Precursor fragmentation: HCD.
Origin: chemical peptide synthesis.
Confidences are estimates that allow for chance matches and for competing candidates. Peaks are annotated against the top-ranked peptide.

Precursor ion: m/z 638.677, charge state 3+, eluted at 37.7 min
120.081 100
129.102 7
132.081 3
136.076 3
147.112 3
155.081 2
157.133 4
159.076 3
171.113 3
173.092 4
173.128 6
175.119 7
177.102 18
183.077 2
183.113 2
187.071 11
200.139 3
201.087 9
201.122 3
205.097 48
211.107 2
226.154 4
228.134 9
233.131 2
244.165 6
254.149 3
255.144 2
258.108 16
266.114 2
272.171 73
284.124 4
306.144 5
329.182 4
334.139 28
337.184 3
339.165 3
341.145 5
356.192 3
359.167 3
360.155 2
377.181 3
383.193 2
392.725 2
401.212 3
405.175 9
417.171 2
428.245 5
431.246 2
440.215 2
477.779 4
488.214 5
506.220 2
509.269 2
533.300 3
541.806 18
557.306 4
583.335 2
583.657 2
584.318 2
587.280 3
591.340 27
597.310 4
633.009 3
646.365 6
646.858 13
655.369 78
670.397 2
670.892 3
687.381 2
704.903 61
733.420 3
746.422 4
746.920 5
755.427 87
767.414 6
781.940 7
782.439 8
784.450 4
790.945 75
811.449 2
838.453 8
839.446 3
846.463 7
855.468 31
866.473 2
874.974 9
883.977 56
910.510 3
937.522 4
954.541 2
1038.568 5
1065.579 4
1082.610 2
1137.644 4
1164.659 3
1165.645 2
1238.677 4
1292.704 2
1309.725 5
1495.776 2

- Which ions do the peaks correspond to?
  y1+ +R (175.12), y2+ +P (272.17), y3+ +E (401.21), y4+ +R (557.31), y7+ +GLG (784.45), y7++ (392.73), y8+ +A (855.47), y8++ (428.25), y9+ +V (954.54), y9++ (477.78), y10+ +Q (1082.61), y10++ (541.81), y11++ +V (591.34), y12+ +Q (1309.73), y12++ (655.37), y13++ +V (704.90), y14++ +T (755.43), y15++ +A (790.95), y17++ +GE (883.98), b2+ +FG (205.10), b3+ +E (334.14), b4+ +A (405.18), b5+ +T (506.22), y2-NH3+ (255.14), y5-NH3+ (597.31), y7-NH3+ (767.41), y8-NH3+ (838.45), y9-NH3+ (937.52), y10-NH3+ (1065.58), y10-NH3++ (533.30), y11-NH3+ (1164.66), y12-NH3+ (1292.70), y12-H2O++ (646.37), y12-NH3++ (646.86), y14-H2O++ (746.42), y14-NH3++ (746.92), y15-H2O++ (781.94), y15-NH3++ (782.44), y16-H2O++ (846.46), y17-H2O++ (874.97), b5-H2O+ (488.21), b6-H2O+ (587.28), b15-H2O+ (1495.78), a2+ (177.10), a3+ (306.14), a4+ (377.18), parent-NH3+++ (633.01), internal AT-H2O (155.08), internal GE-CO (159.08), internal VA (171.11), internal AT (173.09), internal TV-CO (173.13), internal EA-H2O (183.08), internal TV-H2O (183.11), internal GE (187.07), internal VQ-CO (200.14), internal EA (201.09), internal TV (201.12), internal VQ (228.13), internal GEA (258.11), internal TVQ (329.18), internal QVQ (356.19), Imm-F (120.08)

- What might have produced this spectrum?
  FGEATVQVQVAGLGREPR, probability 99%